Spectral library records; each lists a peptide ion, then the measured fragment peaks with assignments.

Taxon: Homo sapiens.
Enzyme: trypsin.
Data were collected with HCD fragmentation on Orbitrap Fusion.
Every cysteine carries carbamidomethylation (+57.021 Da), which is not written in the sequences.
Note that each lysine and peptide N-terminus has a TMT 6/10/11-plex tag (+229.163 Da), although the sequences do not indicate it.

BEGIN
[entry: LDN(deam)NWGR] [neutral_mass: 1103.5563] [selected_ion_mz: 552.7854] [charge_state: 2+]
# MZ Abund assignment
110.071 10
112.087 5 imm(R-NH3)
120.081 4
136.075 5
158.092 12 y1-NH3
159.091 18 imm(W)
173.458 18
175.119 29 y1
188.160 3
215.114 8 y2-NH3
230.170 47 tag ion
232.141 6 y2
248.181 15
273.135 4 NW-CO internal
301.130 4 NW internal
301.243 5
315.259 9 a1
329.238 9
343.254 15 b1
376.275 17
401.193 7 y3-NH3
418.219 7 y3
430.286 4 a2
447.313 4
458.281 40 b2
476.291 27
501.322 7
504.334 13
515.234 8 y4-NH3
531.288 4
531.774 4
532.262 100 y4
543.777 6 precursor-H2O++
544.277 10 precursor-NH3++
558.241 6
573.308 85 b3
586.330 4
596.300 4
601.283 13
629.279 13
630.270 5
647.289 42 y5
663.863 9
675.444 4
685.394 4
687.351 35 b4
709.381 3
750.922 3
762.316 12 y6
762.493 6
774.512 5
801.394 4
845.434 7 a5
873.431 13 b5
875.401 8
929.414 5
930.450 11 b6
944.616 6
945.617 10
946.436 23
946.608 11
947.436 62
950.444 16
951.436 6
END
Confidence: very strong, 99%

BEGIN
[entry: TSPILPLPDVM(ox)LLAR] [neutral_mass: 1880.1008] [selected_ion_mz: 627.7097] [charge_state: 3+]
# MZ Abund assignment
120.081 5
159.092 6
173.458 11
175.119 6 y1
183.149 27
211.144 10
213.087 8
230.170 10 tag ion
244.157 12
246.156 4 y2
258.155 7
312.155 4 PDV internal
331.217 4 b1
343.254 9
371.239 4
376.276 12
393.731 5
400.239 4 b2-H2O
405.768 4
418.250 24 b2
419.765 7
433.297 8
433.758 4 y8-CH4SO++
443.266 5
459.313 6
465.757 25 y8++
472.324 4 y4
515.304 3 b3
523.311 10
548.324 9
555.362 5 y5-CH4SO
558.382 7
600.392 24
603.369 10
619.359 5 y5
622.381 8
654.430 15 y6-CH4SO
657.414 4
659.357 3
671.466 3
676.384 5
688.461 3
713.476 17 a5
716.455 13
718.425 11 y6
735.469 3
740.469 4
741.471 100 b5
769.458 7 y7-CH4SO
786.455 15
833.456 10 y7
862.463 3
866.510 73 y8-CH4SO
885.526 4
923.613 3 a7
930.508 63 y8
951.608 9 b7
979.594 5 y9-CH4SO
1014.566 13
1043.596 4 y9
1076.647 28 y10-CH4SO
1127.653 3
1128.657 4
1140.644 18 y10
END
Confidence: very strong, 99%

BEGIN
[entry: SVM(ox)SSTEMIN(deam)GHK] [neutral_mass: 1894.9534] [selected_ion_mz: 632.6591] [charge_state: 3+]
# MZ Abund assignment
104.053 5 imm(M)
110.071 10 imm(H)
155.081 5
173.453 11
173.462 20
230.170 18 tag ion
238.082 5
248.180 21
257.171 10 y2++
264.134 6
285.682 7 y3++
343.195 12 y4++
371.225 7
376.275 23 y1
380.231 21
399.738 5 y5++
444.270 6
447.313 13
508.792 9
513.334 5 y2
534.344 11
548.361 6
558.328 4
570.357 8 y3
578.568 5
605.381 11
615.840 16
644.343 5
644.853 4
650.337 5 b4
657.082 10
657.330 14
658.867 6
659.360 5
662.403 26
663.856 6
672.360 7
672.862 100
685.384 32 y4
721.389 11
728.871 8
729.127 4
741.445 6
751.136 7
751.383 16
751.634 11
751.885 18
752.136 14
759.457 33
771.960 5
772.458 5
788.399 4
798.466 10 y5
804.423 13
824.398 5
835.932 11
838.416 4 b6
849.930 13
885.451 8
903.462 10 b7-CH4SO
967.459 15 b7
1034.501 7 b8-CH4SO
1098.499 10 b8
1344.719 7
END
Confidence: very strong, 99%

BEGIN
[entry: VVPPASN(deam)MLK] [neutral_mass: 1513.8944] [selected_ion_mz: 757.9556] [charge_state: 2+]
# MZ Abund assignment
110.071 5
120.081 4
136.076 7
149.530 4
149.537 8
149.543 8
149.551 18
149.557 6
149.564 5
149.570 3
173.149 4
173.455 8
175.119 3
230.170 48 tag ion
248.181 15
301.243 20 a1
329.238 57 b1
376.275 28 y1
400.256 5
400.312 11 a2
428.307 71 b2
458.281 4
468.210 4 PPASN(deam) internal
489.359 8 y2
497.259 6
524.827 4
544.305 32 y8++
546.792 5
556.367 4
582.319 5
599.370 5
620.404 17 y3
657.449 5
678.368 5
698.440 7
712.334 3
734.424 4
735.430 6 y4
736.980 6
743.794 5
744.128 3
744.481 4
749.964 3
750.465 3
769.475 8
822.463 6 y5
868.544 4
893.496 7 y6
895.513 5 b7
920.496 7
932.488 4
933.478 6
974.531 6
990.549 21 y7
1058.075 6
1069.592 5 y8-H2O
1086.601 5
1087.601 100 y8
1186.670 16 y9
1285.732 3
1356.781 6
1357.774 10
1359.795 11
1360.793 15
END
Confidence: very strong, 99%